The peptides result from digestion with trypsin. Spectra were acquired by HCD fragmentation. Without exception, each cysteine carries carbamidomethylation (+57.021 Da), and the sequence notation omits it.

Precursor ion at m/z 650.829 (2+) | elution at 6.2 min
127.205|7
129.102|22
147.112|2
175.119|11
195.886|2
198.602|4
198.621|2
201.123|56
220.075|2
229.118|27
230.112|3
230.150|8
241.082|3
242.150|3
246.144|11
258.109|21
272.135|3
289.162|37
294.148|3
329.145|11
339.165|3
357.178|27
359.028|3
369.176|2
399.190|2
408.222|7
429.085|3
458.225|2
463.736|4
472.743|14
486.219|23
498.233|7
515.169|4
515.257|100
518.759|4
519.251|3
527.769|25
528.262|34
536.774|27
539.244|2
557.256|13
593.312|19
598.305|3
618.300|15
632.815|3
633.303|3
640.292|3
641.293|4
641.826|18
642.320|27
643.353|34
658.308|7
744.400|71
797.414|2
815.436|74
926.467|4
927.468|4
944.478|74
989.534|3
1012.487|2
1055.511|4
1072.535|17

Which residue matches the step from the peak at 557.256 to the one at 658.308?
A difference of 101.052 is observed; it matches threonine (T), residue mass 101.048.

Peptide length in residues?
Its length is 11 residues.

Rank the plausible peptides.
DLQEATKPENR
Est. probability: 0.99
Lower-ranked matches: none

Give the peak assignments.
y_1: 175.119
y_2: 289.162
y_4: 515.257
y_5: 643.353
y_6: 744.400
y_7: 815.436
y_7++: 408.222
y_8: 944.478
y_8++: 472.743
y_9: 1072.535
y_9++: 536.774
y_10++: 593.312
b_2: 229.118
b_3: 357.178
b_4: 486.219
b_5: 557.256
b_6: 658.308
b_9: 1012.487
y_2-NH3: 272.135
y_4-NH3: 498.233
y_8-H2O: 926.467
y_8-H2O++: 463.736
y_9-NH3: 1055.511
y_9-H2O++: 527.769
y_9-NH3++: 528.262
b_3-H2O: 339.165
b_5-H2O: 539.244
b_6-H2O: 640.292
a_2: 201.123
a_4: 458.225
p-H2O++: 641.826
p-NH3++: 642.320
internal QE-CO: 230.112
internal TK: 230.150
internal LQ: 242.150
internal QE: 258.109
internal QEA: 329.145
y_8-H2O iso1: 927.468

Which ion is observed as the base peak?
That's y_4 at m/z 515.257, in other words the last 4 residues (PENR), charge 1+.

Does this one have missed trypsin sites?
No site was missed.

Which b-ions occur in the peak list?
b2, b3, b4, b5, b6 and b9.

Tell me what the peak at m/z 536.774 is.
Peak m/z 536.774 -> y_9++: the last 9 residues (QEATKPENR), charge 2+.